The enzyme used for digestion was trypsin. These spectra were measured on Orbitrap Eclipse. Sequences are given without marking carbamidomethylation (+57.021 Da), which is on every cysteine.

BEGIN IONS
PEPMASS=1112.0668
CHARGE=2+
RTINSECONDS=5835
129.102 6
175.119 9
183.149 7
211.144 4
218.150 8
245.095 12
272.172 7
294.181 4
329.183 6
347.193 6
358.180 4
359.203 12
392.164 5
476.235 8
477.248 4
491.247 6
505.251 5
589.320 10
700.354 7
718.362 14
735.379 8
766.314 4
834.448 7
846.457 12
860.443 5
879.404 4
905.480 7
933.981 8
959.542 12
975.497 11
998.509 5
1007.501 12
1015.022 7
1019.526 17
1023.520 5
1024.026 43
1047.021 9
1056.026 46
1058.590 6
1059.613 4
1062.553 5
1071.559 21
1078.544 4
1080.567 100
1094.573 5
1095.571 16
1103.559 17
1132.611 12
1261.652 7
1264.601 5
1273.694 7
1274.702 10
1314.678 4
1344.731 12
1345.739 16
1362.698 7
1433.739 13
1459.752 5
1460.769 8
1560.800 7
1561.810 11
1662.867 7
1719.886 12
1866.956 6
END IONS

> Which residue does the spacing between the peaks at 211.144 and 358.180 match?
Peak-to-peak difference 147.036; matches methionine (M) with oxidation, residue mass 147.035.

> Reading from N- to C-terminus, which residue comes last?
Lysine, i.e. K.

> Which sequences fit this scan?
LPM(ox)FGTTDASQVLKELEEAK - 0.99

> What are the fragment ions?
y1-H2O at 129.102; a2 at 183.149; b2 at 211.144; y2 at 218.150; b3-CH4SO at 294.181; y3-H2O at 329.183; y3 at 347.193; b3 at 358.180; int PM(ox)F at 392.164; y4 at 476.235; b4 at 505.251; y5 at 589.320; y6-H2O at 700.354; y6 at 718.362; y7 at 846.457; y8 at 959.542; y19-NH3^2+ at 1047.021; precursor-NH3^2+ at 1103.559; b12 at 1264.601; y11 at 1273.694; y11 isotope at 1274.702; y12 at 1344.731; y12 isotope at 1345.739; y13 at 1459.752; y14 at 1560.800; y14 isotope at 1561.810

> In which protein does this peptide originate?
Ribulose bisphosphate carboxylase small subunit, chloroplastic (RBCS, A0A9D5BGR9, Pisum sativum), residues 129 to 148.

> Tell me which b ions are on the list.
b2, b3, b4 and b12.

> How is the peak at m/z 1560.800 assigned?
The ion at m/z 1560.800 is y14, corresponding to the last 14 residues (TDASQVLKELEEAK), charge 1+.

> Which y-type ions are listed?
y2, y3, y4, y5, y6, y7, y8, y11, y12, y13 and y14.